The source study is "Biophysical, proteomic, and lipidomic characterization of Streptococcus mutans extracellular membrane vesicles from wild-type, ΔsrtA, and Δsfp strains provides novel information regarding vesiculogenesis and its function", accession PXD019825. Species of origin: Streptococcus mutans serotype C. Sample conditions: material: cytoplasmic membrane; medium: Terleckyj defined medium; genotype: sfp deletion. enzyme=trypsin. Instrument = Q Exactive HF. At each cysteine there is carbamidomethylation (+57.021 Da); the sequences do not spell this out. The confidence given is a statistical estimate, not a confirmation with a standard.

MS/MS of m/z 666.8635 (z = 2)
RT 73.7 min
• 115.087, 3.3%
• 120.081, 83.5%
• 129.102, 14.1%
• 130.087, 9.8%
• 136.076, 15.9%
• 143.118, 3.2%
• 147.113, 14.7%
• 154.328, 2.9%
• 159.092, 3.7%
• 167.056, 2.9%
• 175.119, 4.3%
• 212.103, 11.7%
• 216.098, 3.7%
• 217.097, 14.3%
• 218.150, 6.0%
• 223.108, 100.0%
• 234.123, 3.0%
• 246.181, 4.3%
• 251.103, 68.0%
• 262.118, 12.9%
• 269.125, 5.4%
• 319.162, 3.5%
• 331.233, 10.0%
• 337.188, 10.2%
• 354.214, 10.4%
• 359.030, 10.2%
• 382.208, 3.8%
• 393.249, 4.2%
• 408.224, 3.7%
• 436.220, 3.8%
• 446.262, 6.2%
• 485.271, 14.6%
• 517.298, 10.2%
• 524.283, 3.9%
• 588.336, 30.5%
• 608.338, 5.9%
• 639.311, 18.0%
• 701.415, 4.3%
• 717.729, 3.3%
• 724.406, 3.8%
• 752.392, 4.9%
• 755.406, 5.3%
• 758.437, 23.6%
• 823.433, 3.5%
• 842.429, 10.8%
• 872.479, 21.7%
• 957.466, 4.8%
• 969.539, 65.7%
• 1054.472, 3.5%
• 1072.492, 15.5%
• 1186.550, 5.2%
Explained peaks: 147.11 is y1, 218.15 is y2, 331.23 is y3, 446.26 is y4, 517.30 is y5, 588.34 is y6, 701.42 is y7, 758.44 is y8, 872.48 is y9, 969.54 is y10, 485.27 is y10++, 251.10 is b2, 129.10 is y1-H2O, 130.09 is y1-NH3, 223.11 is a2, 212.10 is internal-PN, 269.13 is internal-PNG, 382.21 is internal-LPNG, 524.28 is internal-PNGLAA, 136.08 is Imm-Y
Possible sequences:
1) SYLPNGLAADLAK | high, 99%
PTMs: none | Error: +2.9 ppm | Backbone bonds with an ion: 11 of 12 | Protein's organism: Streptococcus mutans | Measured neutral mass: 1331.712 Da